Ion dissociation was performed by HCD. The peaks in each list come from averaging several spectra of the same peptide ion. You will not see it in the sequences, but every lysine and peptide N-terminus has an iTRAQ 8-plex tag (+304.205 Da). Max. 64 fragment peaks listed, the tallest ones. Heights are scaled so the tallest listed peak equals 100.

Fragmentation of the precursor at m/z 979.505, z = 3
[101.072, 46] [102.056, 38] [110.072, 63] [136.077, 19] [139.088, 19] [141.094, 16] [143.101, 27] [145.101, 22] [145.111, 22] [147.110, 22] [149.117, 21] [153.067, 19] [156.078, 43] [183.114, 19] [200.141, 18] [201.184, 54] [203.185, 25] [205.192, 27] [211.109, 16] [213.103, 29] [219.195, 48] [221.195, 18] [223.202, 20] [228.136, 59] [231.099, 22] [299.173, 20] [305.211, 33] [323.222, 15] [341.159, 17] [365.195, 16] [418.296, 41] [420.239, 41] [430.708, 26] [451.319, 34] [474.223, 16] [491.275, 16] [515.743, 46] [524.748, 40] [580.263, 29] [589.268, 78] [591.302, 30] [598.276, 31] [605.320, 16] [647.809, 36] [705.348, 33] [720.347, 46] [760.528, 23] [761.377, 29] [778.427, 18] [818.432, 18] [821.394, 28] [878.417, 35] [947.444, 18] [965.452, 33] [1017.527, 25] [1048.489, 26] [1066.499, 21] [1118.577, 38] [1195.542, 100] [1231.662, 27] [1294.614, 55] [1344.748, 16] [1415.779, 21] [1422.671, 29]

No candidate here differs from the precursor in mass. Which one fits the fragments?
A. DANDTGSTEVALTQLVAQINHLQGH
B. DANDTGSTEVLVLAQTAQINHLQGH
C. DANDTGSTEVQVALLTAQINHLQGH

C.

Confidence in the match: 0.99
Peak identities: 101.072 imm(Q), 102.056 imm(E), 110.072 imm(H), 156.078 y1, 200.141 int. VQ-CO, 213.103 y2, 228.136 int. VQ, 231.099 int. TE, 299.173 int. QVA, 305.211 intact tag, 341.159 y3, 365.195 int. INH, 420.239 b1, 491.275 b2, 591.302 y5, 605.320 b3, 705.348 y6, 720.347 b4, 818.432 y7, 821.394 b5, 878.417 b6, 947.444 b7-H2O, 965.452 b7, 1017.527 y9, 1048.489 b8-H2O, 1066.499 b8, 1118.577 y10, 1195.542 b9, 1231.662 y11, 1294.614 b10, 1344.748 y12, 1415.779 y13, 1422.671 b11